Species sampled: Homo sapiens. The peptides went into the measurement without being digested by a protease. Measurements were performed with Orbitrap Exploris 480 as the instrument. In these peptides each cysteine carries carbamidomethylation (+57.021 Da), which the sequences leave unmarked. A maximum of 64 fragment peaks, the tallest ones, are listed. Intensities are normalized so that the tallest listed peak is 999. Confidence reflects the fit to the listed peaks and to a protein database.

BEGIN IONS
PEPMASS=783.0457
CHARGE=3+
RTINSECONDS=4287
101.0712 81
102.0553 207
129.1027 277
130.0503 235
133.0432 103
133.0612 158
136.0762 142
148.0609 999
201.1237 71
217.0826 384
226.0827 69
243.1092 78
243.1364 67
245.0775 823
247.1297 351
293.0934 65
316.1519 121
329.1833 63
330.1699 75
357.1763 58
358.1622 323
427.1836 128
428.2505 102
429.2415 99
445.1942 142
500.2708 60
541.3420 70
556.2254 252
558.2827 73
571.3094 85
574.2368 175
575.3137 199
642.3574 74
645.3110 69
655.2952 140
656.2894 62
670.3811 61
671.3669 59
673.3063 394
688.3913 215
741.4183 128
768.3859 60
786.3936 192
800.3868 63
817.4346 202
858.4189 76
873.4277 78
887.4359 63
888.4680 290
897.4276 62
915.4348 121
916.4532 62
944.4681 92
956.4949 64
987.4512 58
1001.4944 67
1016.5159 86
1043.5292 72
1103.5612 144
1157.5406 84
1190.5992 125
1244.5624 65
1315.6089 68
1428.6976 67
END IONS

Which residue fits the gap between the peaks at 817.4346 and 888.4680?
The two peaks differ by 71.0334; this matches alanine (A), residue mass 71.0371.

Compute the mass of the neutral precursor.
With 1.00728 as the proton mass, (m/z − 1.00728) × 3 = 2346.115 Da.

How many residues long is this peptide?
21 amino acid residues.

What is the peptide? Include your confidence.
DELSEVLENQSSQAELKEAVE 0.99

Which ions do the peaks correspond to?
101.0712 Imm-Q, 102.0553 Imm-E, 130.0503 y1-H2O, 148.0609 y1, 201.1237 int. LS, 217.0826 a2, 243.1092 int. NQ, 243.1364 int. EL, 245.0775 b2, 247.1297 y2, 316.1519 int. SEV, 329.1833 int. KEA, 330.1699 a3, 357.1763 int. LEN, 358.1622 b3, 427.1836 b4-H2O, 428.2505 int. KEAV, 445.1942 b4, 500.2708 int. ELKE, 556.2254 b5-H2O, 558.2827 y5-NH3, 574.2368 b5, 645.3110 a6, 655.2952 b6-H2O, 670.3811 y6-H2O, 671.3669 y6-NH3, 673.3063 b6, 688.3913 y6, 768.3859 b7-H2O, 786.3936 b7, 817.4346 y7, 887.4359 a8, 888.4680 y8, 897.4276 b8-H2O, 915.4348 b8, 1043.5292 y19-NH3++, 1103.5612 y10, 1157.5406 b10, 1190.5992 y11, 1244.5624 b11

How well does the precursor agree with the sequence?
m/z (calc) = 783.0431; error = +3.3 ppm.